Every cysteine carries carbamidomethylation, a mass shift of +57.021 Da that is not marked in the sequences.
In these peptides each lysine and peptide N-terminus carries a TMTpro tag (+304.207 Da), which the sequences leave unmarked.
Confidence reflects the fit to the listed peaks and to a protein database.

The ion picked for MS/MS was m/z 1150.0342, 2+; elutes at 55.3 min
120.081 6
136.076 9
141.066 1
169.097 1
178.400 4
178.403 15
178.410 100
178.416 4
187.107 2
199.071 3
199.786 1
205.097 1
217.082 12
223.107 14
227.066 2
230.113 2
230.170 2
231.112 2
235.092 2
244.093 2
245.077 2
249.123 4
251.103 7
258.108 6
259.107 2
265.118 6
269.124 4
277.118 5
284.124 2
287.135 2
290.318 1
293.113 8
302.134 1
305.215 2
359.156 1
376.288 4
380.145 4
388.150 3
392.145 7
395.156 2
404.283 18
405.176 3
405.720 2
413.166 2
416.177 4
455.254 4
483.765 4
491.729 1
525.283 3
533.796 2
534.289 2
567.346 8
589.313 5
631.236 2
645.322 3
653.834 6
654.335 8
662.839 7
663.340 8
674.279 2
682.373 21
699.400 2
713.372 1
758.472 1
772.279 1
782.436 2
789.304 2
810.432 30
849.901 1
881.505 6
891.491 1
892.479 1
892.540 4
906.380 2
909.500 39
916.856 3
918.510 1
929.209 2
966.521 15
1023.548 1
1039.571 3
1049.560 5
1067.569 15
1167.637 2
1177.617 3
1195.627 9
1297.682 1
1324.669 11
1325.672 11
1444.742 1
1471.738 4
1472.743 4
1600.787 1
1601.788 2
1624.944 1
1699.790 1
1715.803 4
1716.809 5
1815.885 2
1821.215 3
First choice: VYDQVGTQEFEDVSYES, very strong, 99%
Mods: only the fixed ones
Theoretical neutral mass: 2298.0500 Da
Mass error: +1.7 ppm
Share of listed intensity explained: 49%
Backbone bonds with an ion: 13 of 16
From protein: Thimet oligopeptidase (THOP1, P52888)
Residues: 47-63
Protein's organism: Homo sapiens
Measured neutral mass: 2298.054 Da
Order taken from the database: V13-Y15, E16-S17
Peaks accounted for: b_5 (909.500), b_4 (810.432), b_3 (682.373), b_1 (404.283), b_6 (966.521), b_7 (1067.569), y_2-H2O (217.082), b_9 13C (1325.672), b_9 (1324.669), immonium Y (136.076), b_8 (1195.627), b_2 (567.346), int FED (392.145), immonium F (120.081), a_5 (881.505), b_12 13C (1716.809), b_7-H2O (1049.560), a_1 (376.288), b_12 (1715.803), b_10 13C (1472.743), int GTQE (416.177), y_3-H2O (380.145), b_10 (1471.738), int GTQ-H2O (269.124), b_8-H2O (1177.617), int QEF (405.176), a_7 (1039.571), y_2 (235.092), a_4 (782.436), b_11 13C (1601.788), int DVS-H2O (284.124), whole tag (305.215), a_8 (1167.637), int GTQ (287.135), b_5-H2O (891.491), b_5-NH3 (892.479), b_11 (1600.787), int DVS (302.134), int TQE (359.156)

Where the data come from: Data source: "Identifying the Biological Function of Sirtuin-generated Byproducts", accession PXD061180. Taxonomy: Homo sapiens. Recorded for this sample: strain: HCT116; material: cell lysate; extract: soluble fraction after 48-58 °C heat gradient; multiplexed treatments: water control, O-acetyl-ADP-ribose, ADP-ribose, nicotinamide, NAD, AMP (1 mM each). The protease here was trypsin. Mass spectrometer Orbitrap Fusion Lumos, fragmentation HCD.